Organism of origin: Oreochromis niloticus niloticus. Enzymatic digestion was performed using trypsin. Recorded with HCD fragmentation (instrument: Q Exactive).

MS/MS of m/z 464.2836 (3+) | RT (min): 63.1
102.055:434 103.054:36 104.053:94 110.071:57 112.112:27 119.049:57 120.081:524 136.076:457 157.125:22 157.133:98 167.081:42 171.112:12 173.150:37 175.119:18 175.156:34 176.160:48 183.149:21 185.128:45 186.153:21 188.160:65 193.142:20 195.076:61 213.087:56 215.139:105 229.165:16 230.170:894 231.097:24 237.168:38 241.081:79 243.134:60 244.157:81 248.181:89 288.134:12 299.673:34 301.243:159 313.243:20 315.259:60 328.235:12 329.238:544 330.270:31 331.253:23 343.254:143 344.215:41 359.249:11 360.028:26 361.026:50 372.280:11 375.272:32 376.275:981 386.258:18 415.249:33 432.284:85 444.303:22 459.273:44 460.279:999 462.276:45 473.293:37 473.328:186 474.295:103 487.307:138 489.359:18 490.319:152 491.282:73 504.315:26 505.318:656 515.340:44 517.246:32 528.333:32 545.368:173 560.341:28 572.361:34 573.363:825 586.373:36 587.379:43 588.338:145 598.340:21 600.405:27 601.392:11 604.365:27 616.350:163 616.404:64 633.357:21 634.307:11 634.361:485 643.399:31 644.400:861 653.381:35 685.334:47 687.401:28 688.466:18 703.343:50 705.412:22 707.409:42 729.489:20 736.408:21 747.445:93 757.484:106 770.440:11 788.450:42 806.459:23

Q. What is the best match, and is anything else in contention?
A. [+229.1629]-VMIALEEK[+229.1629] (confident)

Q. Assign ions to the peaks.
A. b2 at 460.279 | y1 at 376.275 | intact tag at 230.170 | b4 at 644.400 | b3 at 573.363 | y2 at 505.318 | b1 at 329.238 | y3 at 634.361 | immonium E at 102.055 | a3 at 545.368 | y3-H2O at 616.350 | a1 at 301.243 | y2-H2O at 487.307 | b5 at 757.484 | LE-CO internal at 215.139 | IA-CO internal at 157.133 | immonium M at 104.053 | y4 at 747.445 | a2 at 432.284 | y2-H2O++ at 244.157 | a4 at 616.404 | LE internal at 243.134 | IA internal at 185.128 | a5 at 729.489 | y1-NH3 at 359.249

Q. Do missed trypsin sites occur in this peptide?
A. No, none.

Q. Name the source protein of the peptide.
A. Glutathione S-transferase rho (LOC109194248, A0A669D7M4), residues 19 to 26 (shared; other genes: 5).